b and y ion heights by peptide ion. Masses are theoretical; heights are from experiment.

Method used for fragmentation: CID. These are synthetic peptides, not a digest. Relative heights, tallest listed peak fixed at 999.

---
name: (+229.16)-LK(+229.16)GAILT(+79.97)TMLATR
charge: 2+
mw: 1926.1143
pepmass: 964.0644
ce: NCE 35
mz_array: [276.167, 343.254, 347.204, 460.288, 527.873, 550.283, 585.801, 591.328, 614.312, 618.380, 668.904, 692.376, 700.512, 734.424, 757.534, 790.966, 792.941, 826.485, 828.571, 873.390, 877.009, 941.655, 986.474, 1054.739, 1099.558, 1170.595, 1227.617, 1235.753, 1467.841, 1580.925, 1584.875, 1651.962, 1753.010]
intensity_array: [10, 270, 80, 140, 50, 10, 60, 150, 20, 40, 40, 999, 310, 60, 160, 100, 140, 140, 809, 200, 110, 599, 60, 290, 60, 90, 180, 40, 50, 80, 70, 50, 60]
label: ["y2", "b1", "y3", "y4", "b6 2+", "y9 2+", "y10 2+", "y5", "y11 2+", "b7 2+", "b8 2+", "y6", "b2", "b9 2+", "b3", "b10 2+", "y12 2+", "b11 2+", "b4", "y7", "b12 2+", "b5", "y8", "b6", "y9", "y10", "y11", "b7", "b9", "b10", "y12", "b11", "b12"]

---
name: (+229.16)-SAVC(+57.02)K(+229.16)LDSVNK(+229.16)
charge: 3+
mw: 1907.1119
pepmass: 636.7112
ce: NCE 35
mz_array: [317.202, 376.276, 388.239, 487.308, 490.319, 502.802, 559.344, 589.387, 616.857, 647.338, 660.373, 676.419, 709.908, 711.413, 760.947, 766.929, 791.446, 796.466, 904.530, 1004.596, 1117.680, 1232.707]
intensity_array: [30, 50, 30, 40, 100, 50, 60, 40, 999, 10, 70, 460, 40, 70, 60, 50, 60, 80, 30, 10, 30, 20]
label: ["b1", "y1", "b2", "b3", "y2", "b5 2+", "b6 2+", "y3", "b7 2+", "b4", "b8 2+", "y4", "b9 2+", "y8 2+", "y9 2+", "b10 2+", "y5", "y10 2+", "y6", "b5", "b6", "b7"]

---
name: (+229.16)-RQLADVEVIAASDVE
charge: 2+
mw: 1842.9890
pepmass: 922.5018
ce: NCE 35
mz_array: [514.330, 521.298, 570.832, 591.262, 627.414, 662.893, 698.451, 704.346, 741.927, 799.441, 803.415, 813.478, 848.975, 912.546, 1041.589, 1140.657, 1253.741, 1324.779, 1395.816]
intensity_array: [40, 90, 140, 10, 180, 240, 170, 10, 70, 999, 20, 220, 310, 20, 70, 90, 120, 50, 30]
label: ["b2", "b7 2+", "b8 2+", "y6", "b3", "b10 2+", "b4", "y7", "b12 2+", "b13 2+", "y8", "b5", "b14 2+", "b6", "b7", "b8", "b9", "b10", "b11"]

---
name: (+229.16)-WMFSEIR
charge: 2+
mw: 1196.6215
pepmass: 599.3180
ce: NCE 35
mz_array: [175.119, 288.203, 416.250, 417.246, 504.278, 547.290, 651.346, 694.358, 781.390, 782.387, 910.433, 1023.517]
intensity_array: [50, 789, 80, 20, 20, 80, 50, 70, 80, 140, 999, 110]
label: ["y1", "y2", "b1", "y3", "y4", "b2", "y5", "b3", "b4", "y6", "b5", "b6"]

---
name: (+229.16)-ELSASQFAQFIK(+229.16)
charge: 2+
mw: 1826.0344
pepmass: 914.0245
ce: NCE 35
mz_array: [359.213, 376.276, 472.297, 489.360, 559.329, 599.345, 630.366, 634.864, 636.428, 678.380, 717.398, 734.922, 764.487, 835.524, 845.457, 982.592, 992.525, 1063.562, 1110.651, 1191.621, 1197.683, 1268.720, 1338.689, 1355.752, 1451.773, 1468.836]
intensity_array: [593, 999, 531, 531, 655, 156, 546, 16, 843, 31, 546, 140, 515, 968, 858, 905, 671, 562, 437, 671, 796, 484, 562, 702, 687, 484]
label: ["b1", "y1", "b2", "y2", "b3", "y8 2+", "b4", "y9 2+", "y3", "y10 2+", "b5", "y11 2+", "y4", "y5", "b6", "y6", "b7", "b8", "y7", "b9", "y8", "y9", "b10", "y10", "b11", "y11"]

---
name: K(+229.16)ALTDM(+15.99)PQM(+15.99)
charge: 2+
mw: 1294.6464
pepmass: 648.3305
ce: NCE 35
mz_array: [294.112, 379.734, 391.165, 429.302, 453.252, 501.778, 538.200, 542.386, 565.807, 754.275, 758.461, 867.359, 905.496, 938.396, 1002.549, 1130.608]
intensity_array: [38, 19, 730, 77, 38, 115, 115, 154, 500, 77, 154, 58, 999, 19, 38, 58]
label: ["y2", "b5 2+", "y3", "b2", "b6 2+", "b7 2+", "y4", "b3", "b8 2+", "y6", "b5", "y7", "b6", "y8", "b7", "b8"]

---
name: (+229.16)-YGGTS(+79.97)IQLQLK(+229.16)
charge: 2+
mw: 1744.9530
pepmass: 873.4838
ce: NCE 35
mz_array: [376.276, 393.234, 429.784, 450.255, 489.360, 507.276, 569.825, 608.324, 617.418, 648.860, 677.371, 730.502, 775.323, 858.561, 971.645, 1016.465, 1129.549, 1138.643, 1239.691, 1257.608, 1296.713, 1353.734, 1370.692]
intensity_array: [909, 298, 60, 149, 611, 179, 194, 239, 507, 45, 939, 686, 507, 775, 999, 433, 149, 149, 104, 224, 104, 268, 328]
label: ["y1", "b1", "y5 2+", "b2", "y2", "b3", "y7 2+", "b4", "y3", "y9 2+", "y10 2+", "y4", "b5", "y5", "y6", "b7", "b8", "y7", "y8", "b9", "y9", "y10", "b10"]

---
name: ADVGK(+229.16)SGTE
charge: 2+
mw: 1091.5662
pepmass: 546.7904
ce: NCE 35
mz_array: [187.071, 249.108, 286.140, 306.130, 343.161, 350.713, 375.713, 393.162, 394.229, 404.224, 422.740, 453.758, 473.264, 700.419, 750.419, 787.451, 807.441, 844.473, 906.509, 945.520]
intensity_array: [30, 130, 80, 90, 50, 50, 80, 190, 40, 220, 110, 999, 789, 480, 120, 210, 350, 210, 30, 60]
label: ["b2", "y2", "b3", "y3", "b4", "b5 2+", "y5 2+", "y4", "b6 2+", "y6 2+", "b7 2+", "y7 2+", "b8 2+", "b5", "y5", "b6", "y6", "b7", "y7", "b8"]

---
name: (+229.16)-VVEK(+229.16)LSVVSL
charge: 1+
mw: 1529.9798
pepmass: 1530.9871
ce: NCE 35
mz_array: [557.350, 914.608, 974.645, 1027.692, 1103.687, 1114.724, 1202.756, 1213.792, 1312.860, 1399.892]
intensity_array: [30, 250, 70, 330, 40, 310, 70, 659, 999, 270]
label: ["b3", "b4", "y7", "b5", "y8", "b6", "y9", "b7", "b8", "b9"]

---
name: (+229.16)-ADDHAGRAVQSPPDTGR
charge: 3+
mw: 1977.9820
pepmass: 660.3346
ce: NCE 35
mz_array: [333.188, 416.234, 476.744, 512.262, 531.261, 545.268, 561.796, 592.313, 620.823, 625.826, 642.321, 668.320, 669.342, 724.871, 729.353, 739.357, 766.394, 782.385, 823.908, 839.898, 857.411, 874.432, 902.942, 956.480, 1027.517]
intensity_array: [330, 110, 20, 10, 450, 10, 20, 20, 40, 90, 240, 10, 40, 649, 40, 20, 20, 140, 999, 30, 20, 10, 80, 10, 20]
label: ["y3", "b2", "b7 2+", "b8 2+", "b3", "y5", "b9 2+", "y11 2+", "y12 2+", "b10 2+", "y6", "b4", "b11 2+", "y14 2+", "y7", "b5", "b13 2+", "y15 2+", "b14 2+", "y16 2+", "y8", "b15 2+", "b16 2+", "y9", "y10"]

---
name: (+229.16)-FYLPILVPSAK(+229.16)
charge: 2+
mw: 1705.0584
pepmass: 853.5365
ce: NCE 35
mz_array: [376.276, 377.239, 447.313, 534.345, 540.302, 631.398, 653.386, 730.466, 750.439, 843.550, 863.523, 956.634, 976.607, 1053.687, 1075.675, 1166.771, 1329.834, 1330.797]
intensity_array: [60, 140, 40, 20, 490, 999, 879, 220, 30, 80, 100, 30, 270, 939, 460, 110, 80, 50]
label: ["y1", "b1", "y2", "y3", "b2", "y4", "b3", "y5", "b4", "y6", "b5", "y7", "b6", "y8", "b7", "y9", "y10", "b10"]

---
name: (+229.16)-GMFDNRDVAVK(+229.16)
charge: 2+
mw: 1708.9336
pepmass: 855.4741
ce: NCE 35
mz_array: [287.192, 376.276, 418.232, 458.793, 475.344, 515.814, 533.253, 546.381, 565.301, 573.327, 582.787, 618.306, 645.450, 646.862, 667.840, 680.328, 712.382, 760.477, 794.370, 916.578, 950.472, 1030.621, 1065.499, 1145.648, 1164.567, 1235.604, 1292.716, 1334.672, 1423.756]
intensity_array: [20, 340, 70, 20, 130, 689, 50, 130, 60, 20, 50, 80, 599, 120, 110, 999, 30, 160, 40, 30, 80, 809, 509, 40, 70, 100, 40, 260, 10]
label: ["b1", "y1", "b2", "y6 2+", "y2", "y7 2+", "b7 2+", "y3", "b3", "y8 2+", "b8 2+", "b9 2+", "y4", "y9 2+", "b10 2+", "b4", "y10 2+", "y5", "b5", "y6", "b6", "y7", "b7", "y8", "b8", "b9", "y9", "b10", "y10"]